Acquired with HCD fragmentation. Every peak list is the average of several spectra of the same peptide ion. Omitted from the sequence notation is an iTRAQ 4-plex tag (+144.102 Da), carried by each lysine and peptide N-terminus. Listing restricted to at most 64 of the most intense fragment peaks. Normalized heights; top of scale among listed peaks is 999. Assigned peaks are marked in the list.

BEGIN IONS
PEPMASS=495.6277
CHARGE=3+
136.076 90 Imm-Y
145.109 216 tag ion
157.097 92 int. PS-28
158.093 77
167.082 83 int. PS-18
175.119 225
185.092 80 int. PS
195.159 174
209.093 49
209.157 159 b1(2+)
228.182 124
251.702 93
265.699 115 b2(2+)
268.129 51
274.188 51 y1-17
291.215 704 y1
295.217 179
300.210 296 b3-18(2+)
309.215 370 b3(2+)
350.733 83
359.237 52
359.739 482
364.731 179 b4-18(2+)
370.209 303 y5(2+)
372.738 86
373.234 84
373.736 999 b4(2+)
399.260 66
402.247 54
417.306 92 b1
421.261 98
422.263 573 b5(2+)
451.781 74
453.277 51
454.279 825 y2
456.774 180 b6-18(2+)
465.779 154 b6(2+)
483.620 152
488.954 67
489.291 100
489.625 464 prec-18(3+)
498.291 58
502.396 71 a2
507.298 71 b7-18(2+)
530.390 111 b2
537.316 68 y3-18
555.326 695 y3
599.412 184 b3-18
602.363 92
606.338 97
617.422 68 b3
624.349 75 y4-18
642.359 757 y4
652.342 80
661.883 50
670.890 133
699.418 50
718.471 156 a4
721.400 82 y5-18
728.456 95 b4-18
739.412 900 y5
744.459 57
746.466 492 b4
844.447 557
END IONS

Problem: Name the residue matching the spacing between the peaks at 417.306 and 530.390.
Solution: It works out to 113.084, which fits leucine or isoleucine (L/I) (residue mass 113.084).

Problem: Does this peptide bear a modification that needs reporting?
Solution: No, none to report.

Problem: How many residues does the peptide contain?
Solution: It has 9 residues.

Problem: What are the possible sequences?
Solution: KLSEPSTYK, 99%

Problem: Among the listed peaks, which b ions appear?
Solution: b1, b2, b3, b4, b5 and b6.

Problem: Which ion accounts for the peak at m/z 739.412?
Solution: That's y5 at m/z 739.412, in other words the last 5 residues (PSTYK), charge 1+.